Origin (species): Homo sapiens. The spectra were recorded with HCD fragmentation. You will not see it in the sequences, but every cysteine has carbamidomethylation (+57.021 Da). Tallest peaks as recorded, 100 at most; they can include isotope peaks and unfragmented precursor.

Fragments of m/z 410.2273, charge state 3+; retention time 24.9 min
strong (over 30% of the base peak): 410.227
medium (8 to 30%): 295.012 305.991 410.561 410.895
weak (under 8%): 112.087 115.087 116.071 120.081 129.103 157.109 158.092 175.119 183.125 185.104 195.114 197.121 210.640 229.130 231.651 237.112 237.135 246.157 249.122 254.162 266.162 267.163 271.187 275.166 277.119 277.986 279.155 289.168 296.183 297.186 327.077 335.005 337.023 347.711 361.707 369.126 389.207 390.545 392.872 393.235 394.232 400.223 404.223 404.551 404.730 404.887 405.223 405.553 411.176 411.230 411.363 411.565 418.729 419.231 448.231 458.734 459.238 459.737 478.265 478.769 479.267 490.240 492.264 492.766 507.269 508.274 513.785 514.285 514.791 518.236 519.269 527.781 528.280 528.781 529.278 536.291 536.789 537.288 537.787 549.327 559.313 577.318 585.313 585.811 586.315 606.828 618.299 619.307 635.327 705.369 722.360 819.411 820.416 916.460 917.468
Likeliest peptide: RRPPSQNFAR
Probability correct: 0.99
Other candidates: nothing close
PTMs: none
Elemental formula: C52H85N21O14
Theoretical neutral mass: 1227.6585 Da
Mass error: +1.3 ppm
Intensity explained: 76%
From protein: EF-hand calcium-binding domain-containing protein 4A (CRACR2B, Q8N4Y2)
Position in protein: 226-235
Neutral mass: 1227.660 Da
Peak assignments: {"112.087": "Imm-R-NH3", "120.081": "Imm-F", "157.109": "b2++", "158.092": "y1-NH3", "175.119": "y1", "195.114": "int. PP", "197.121": "b3-NH3++", "229.130": "y2-NH3", "246.157": "y2", "254.162": "b4++", "289.168": "b5-NH3++", "296.183": "b2-NH3", "297.186": "b2-NH3 isotope", "361.707": "b6++", "393.235": "b3-NH3", "404.223": "parent-H2O+++", "404.551": "parent-NH3+++", "404.887": "parent-NH3+++ isotope", "405.223": "parent-NH3+++ 2nd isotope", "410.227": "parent+++", "410.561": "parent+++ isotope", "410.895": "parent+++ 2nd isotope", "411.230": "parent+++ 3rd isotope", "418.729": "b7++", "419.231": "b7++ isotope", "458.734": "y8++", "459.238": "y8++ isotope", "459.737": "y8++ 2nd isotope", "490.240": "y4-NH3", "492.264": "b8++", "492.766": "b8++ isotope", "507.269": "y4", "508.274": "y4 isotope", "519.269": "b9-NH3++", "527.781": "b9++", "528.280": "b9++ isotope", "528.781": "b9++ 2nd isotope", "529.278": "b9++ 3rd isotope", "536.789": "y9++", "537.288": "y9++ isotope", "537.787": "y9++ 2nd isotope", "577.318": "b5-NH3", "618.299": "y5-NH3", "619.307": "y5-NH3 isotope", "635.327": "y5", "722.360": "y6", "819.411": "y7", "820.416": "y7 isotope", "916.460": "y8", "917.468": "y8 isotope"}